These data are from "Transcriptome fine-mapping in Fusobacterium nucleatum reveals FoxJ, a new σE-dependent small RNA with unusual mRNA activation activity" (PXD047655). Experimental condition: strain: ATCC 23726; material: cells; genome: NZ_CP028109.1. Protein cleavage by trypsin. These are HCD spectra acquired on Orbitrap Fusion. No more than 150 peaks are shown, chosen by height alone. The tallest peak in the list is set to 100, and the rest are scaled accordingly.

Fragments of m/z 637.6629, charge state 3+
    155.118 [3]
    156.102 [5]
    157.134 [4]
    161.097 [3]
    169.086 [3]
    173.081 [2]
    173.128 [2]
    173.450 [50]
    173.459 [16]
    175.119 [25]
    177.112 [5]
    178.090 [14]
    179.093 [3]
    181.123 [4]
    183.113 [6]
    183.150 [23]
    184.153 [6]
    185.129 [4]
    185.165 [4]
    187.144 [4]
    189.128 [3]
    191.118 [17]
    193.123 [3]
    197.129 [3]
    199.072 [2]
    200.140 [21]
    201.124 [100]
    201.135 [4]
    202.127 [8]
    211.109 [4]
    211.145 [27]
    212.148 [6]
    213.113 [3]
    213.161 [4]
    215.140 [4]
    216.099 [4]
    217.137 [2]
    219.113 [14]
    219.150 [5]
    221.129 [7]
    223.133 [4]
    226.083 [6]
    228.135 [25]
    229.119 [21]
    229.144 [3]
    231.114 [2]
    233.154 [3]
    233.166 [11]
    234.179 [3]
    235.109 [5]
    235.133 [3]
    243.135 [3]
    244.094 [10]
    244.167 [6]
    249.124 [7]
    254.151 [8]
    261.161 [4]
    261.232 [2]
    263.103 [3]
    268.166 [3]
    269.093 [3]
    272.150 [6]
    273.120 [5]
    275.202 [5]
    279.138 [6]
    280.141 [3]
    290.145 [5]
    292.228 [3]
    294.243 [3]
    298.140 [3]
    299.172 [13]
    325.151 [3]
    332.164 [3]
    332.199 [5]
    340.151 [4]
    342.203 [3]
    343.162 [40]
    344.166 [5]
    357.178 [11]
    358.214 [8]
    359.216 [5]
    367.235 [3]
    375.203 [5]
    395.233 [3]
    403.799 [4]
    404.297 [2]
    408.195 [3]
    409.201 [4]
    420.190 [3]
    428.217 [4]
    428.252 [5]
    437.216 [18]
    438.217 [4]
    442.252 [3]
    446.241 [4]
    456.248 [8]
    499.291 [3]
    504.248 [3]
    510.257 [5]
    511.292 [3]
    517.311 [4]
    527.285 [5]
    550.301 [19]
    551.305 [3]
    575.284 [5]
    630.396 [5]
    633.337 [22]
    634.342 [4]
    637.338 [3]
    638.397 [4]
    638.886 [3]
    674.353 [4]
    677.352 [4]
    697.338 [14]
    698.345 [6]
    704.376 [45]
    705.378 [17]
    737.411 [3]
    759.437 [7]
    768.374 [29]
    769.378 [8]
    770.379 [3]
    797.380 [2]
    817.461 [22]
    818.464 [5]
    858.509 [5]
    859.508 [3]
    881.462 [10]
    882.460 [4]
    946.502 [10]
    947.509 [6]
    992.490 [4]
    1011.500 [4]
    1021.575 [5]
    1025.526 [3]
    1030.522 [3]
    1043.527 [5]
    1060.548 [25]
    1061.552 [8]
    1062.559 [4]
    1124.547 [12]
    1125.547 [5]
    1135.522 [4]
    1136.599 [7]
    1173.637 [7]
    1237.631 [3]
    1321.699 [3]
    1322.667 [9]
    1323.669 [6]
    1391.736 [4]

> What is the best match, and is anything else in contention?
DINIAFINELAM[Oxidation]IFDR
Conf.: 0.99
Could also be: n/a

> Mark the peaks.
175.119  y1
290.145  y2
437.216  y3
219.113  y3++
550.301  y4
697.338  y5
768.374  y6
881.462  y7
1124.547  y9
1237.631  y10
229.119  b2
343.162  b3
456.248  b4
527.285  b5
674.353  b6
1030.522  b9
273.120  y2-NH3
420.190  y3-NH3
633.337  y5-CH4SO
704.376  y6-CH4SO
817.461  y7-CH4SO
946.502  y8-CH4SO
992.490  y8-H2O
1060.548  y9-CH4SO
1173.637  y10-CH4SO
1391.736  y12-CH4SO
211.109  b2-H2O
325.151  b3-H2O
510.257  b5-NH3
201.124  a2
428.252  a4
499.291  a5
299.172  internal NIA
332.164  internal LAM[Oxidation]
332.199  internal IAF
357.178  internal INE
375.203  internal FIN
408.195  internal M[Oxidation]IF
428.217  internal NELA
446.241  internal NIAF
504.248  internal FINE
202.127  a2 13C
344.166  b3 13C
438.217  y3 13C
551.305  y4 13C
634.342  y5-CH4SO 13C
698.345  y5 13C
705.378  y6-CH4SO 13C
769.378  y6 13C
770.379  y6 13C2
818.464  y7-CH4SO 13C
882.460  y7 13C
947.509  y8-CH4SO 13C
1061.552  y9-CH4SO 13C
1062.559  y9-CH4SO 13C2
1125.547  y9 13C

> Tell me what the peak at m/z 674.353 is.
The annotation at m/z 674.353 is b6, which stands for the first 6 residues (DINIAF), charge 1+.

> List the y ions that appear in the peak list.
y1, y2, y3, y4, y5, y6, y7, y9 and y10.

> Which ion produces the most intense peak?
m/z 201.124 represents a2, namely the first 2 residues (DI), charge 1+, minus CO.